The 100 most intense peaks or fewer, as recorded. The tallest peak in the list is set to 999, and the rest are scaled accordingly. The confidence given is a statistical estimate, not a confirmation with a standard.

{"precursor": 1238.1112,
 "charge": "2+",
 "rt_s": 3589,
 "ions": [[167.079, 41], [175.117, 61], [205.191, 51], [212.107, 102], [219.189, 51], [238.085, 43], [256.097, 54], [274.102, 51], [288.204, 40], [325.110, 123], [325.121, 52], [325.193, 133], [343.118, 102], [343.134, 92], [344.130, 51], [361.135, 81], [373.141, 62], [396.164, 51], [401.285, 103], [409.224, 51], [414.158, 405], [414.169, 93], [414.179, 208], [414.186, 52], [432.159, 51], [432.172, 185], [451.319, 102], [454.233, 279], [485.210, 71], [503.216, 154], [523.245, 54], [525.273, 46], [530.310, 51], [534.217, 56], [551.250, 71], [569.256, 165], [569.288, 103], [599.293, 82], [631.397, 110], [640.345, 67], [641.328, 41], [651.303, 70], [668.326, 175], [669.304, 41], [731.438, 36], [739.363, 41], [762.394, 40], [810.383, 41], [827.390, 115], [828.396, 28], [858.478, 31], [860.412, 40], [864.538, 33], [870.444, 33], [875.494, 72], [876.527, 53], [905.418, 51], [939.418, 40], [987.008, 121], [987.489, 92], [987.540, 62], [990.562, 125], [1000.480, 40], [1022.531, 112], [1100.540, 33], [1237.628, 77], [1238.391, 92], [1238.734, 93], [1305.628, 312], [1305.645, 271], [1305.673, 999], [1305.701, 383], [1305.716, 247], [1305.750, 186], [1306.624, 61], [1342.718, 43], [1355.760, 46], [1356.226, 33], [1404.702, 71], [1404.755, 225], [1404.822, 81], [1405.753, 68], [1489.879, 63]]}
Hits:
#1 [+42.0106]-GSSSAAPNLEDVPSMDLMTELLR (99%)
Molecular formula: C103H171N27O39S2; Calculated monoisotopic mass: 2474.1669 Da; Mass error: +16.5 ppm; Matched intensity: 27%; Backbone bonds with an ion: 11 of 22; Protein match: adenylate kinase (Ahy_A01g002415, A0A445ER63); Residues: 2-24; Species: Arachis hypogaea; Order not shown by the fragments: G1-S3, P7-L9, E10-D11, P13-D16, L17-E20
Assigned peaks:
ion	m/z
y1	175.117
b3-H2O	256.097
b3	274.102
y2	288.204
b4-H2O	343.118
b4	361.135
y3	401.285
b5-H2O	414.158
b5	432.172
b6	503.216
internal PNLED	569.256
internal PNLEDV	668.326
b9	827.390
b9 isotope	828.396
y7-NH3	858.478
y7	875.494
b10-NH3	939.418
y17++	987.008
y11	1305.645
y12	1404.702

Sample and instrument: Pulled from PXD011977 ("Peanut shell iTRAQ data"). Sample: Arachis hypogaea. The sample: run type: fraction series; material: shell; extract: high-pH reversed-phase peptide fraction; itraq channels: mixed treatment conditions. Digestion enzyme: trypsin. Measurements were performed with TripleTOF 5600 as the instrument.